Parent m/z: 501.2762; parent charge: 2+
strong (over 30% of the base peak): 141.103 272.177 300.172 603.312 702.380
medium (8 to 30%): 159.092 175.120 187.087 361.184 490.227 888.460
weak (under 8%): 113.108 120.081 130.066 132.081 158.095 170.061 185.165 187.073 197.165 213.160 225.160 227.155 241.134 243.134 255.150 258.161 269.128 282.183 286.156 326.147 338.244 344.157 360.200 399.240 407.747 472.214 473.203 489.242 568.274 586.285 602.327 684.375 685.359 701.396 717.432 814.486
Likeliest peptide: LWVLEGQ[+0.9840]R, probability 0.99
Modified residues: deamidation on Q7 | Molecular formula: C46H72N12O13 | Calculated mass: 1000.5342 Da | Error: +3.7 ppm | Backbone bonds with an ion: 6 of 7 | From protein: Leucine-rich repeat and fibronectin type-III domain-containing protein 4 (LRFN4, Q6PJG9) | Position in protein: 290-297 | Protein's organism: Homo sapiens | Observed mass: 1000.538 Da
Annotation: 158.095 y1-NH3 | 159.092 imm. W | 175.120 y1 | 185.165 internal VL-CO | 187.073 internal EG | 213.160 internal VL | 243.134 internal LE | 258.161 internal WV-CO | 272.177 a2 | 286.156 internal WV | 300.172 b2 | 344.157 y3-NH3 | 361.184 y3 | 399.240 b3 | 472.214 y4-H2O | 473.203 y4-NH3 | 490.227 y4 | 586.285 y5-NH3 | 603.312 y5 | 684.375 y6-H2O | 685.359 y6-NH3 | 702.380 y6 | 888.460 y7

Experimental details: Organism: Homo sapiens. Enzyme: trypsin. Fragmentation: HCD.